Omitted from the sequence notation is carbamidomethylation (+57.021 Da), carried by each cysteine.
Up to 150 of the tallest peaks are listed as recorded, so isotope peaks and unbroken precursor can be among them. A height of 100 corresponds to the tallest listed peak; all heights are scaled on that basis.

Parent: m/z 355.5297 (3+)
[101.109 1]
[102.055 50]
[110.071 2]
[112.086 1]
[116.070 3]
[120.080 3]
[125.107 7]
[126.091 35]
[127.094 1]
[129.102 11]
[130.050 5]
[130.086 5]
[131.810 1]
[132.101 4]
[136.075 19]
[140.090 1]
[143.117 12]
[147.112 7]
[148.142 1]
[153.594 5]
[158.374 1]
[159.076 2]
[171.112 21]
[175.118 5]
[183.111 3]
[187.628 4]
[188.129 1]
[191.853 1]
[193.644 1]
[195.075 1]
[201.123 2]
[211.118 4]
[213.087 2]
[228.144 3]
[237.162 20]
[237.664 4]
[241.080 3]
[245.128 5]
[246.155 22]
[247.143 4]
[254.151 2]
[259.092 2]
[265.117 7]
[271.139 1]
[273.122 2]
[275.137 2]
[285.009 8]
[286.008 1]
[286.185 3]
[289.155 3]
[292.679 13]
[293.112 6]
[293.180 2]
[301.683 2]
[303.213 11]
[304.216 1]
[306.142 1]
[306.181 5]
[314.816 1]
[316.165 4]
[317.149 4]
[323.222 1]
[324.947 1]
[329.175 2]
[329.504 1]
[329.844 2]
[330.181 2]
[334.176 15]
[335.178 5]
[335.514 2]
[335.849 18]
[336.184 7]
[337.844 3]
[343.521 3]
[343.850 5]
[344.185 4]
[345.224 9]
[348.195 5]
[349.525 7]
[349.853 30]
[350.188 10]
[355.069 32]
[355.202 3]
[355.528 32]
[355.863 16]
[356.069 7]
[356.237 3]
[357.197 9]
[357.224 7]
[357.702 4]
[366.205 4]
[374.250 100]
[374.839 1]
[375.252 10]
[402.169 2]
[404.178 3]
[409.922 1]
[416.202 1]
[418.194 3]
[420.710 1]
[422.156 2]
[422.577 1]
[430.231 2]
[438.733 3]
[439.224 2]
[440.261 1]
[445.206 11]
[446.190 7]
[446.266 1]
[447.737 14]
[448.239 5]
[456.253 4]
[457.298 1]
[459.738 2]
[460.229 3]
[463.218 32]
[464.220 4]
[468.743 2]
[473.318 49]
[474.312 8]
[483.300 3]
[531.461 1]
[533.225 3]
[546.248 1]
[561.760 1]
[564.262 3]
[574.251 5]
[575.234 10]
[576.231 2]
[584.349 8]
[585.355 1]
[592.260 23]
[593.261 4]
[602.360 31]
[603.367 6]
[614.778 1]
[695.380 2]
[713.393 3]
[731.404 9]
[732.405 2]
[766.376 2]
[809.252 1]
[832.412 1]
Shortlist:
  [Acetyl]-KYEEVARK, firm
Chemical formula: C47H77N13O15; Explained intensity: 70%; Observed mass: 1063.567 Da; Order not shown by the fragments: none
Peak assignments:
374.250 y3
102.055 imm(E)
473.318 y4
463.218 b3
355.528 p^3
602.360 y5
349.853 p-17^3
592.260 b4
171.112 b1
237.162 y4^2
136.075 imm(Y)
355.863 p^3 13C
334.176 b2
447.737 y7^2
292.679 y5-18^2
143.117 a1
129.102 y1-18
445.206 b3-18
303.213 y2
575.234 b4-17
375.252 y3 13C
350.188 p-17^3 13C
731.404 y6
357.197 y6-18^2
584.349 y5-18
147.112 y1
349.525 p-18^3
265.117 YE-28 internal
357.224 y3-17
446.190 b3-17
293.112 YE internal
603.367 y5 13C
306.181 a2
335.178 b2 13C
130.086 y1-17
574.251 b4-18
448.239 y7^2 13C
464.220 b3 13C
366.205 y6^2
316.165 b2-18
187.628 y3^2
593.261 b4 13C
317.149 b2-17
237.664 y4^2 13C
357.702 y6-18^2 13C
456.253 EVAR internal
564.262 a4
713.393 y6-18
228.144 AR internal
356.237 y3-18
438.733 y7-18^2
241.080 EE-18 internal
286.185 y2-17
301.683 y5^2
422.156 YEE internal
439.224 y7-17^2
459.738 b7^2
732.405 y6 13C
159.076 b2-17^2
293.180 y5-18^2 13C
259.092 EE internal
585.355 y5-18 13C
304.216 y2 13C
188.129 y3^2 13C
112.086 imm(R-17)

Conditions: The biological material was derived from Homo sapiens. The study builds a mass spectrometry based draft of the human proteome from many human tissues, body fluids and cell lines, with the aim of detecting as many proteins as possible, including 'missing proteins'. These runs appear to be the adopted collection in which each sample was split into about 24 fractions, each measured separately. The digesting enzyme was trypsin. Fragment ions were generated by HCD.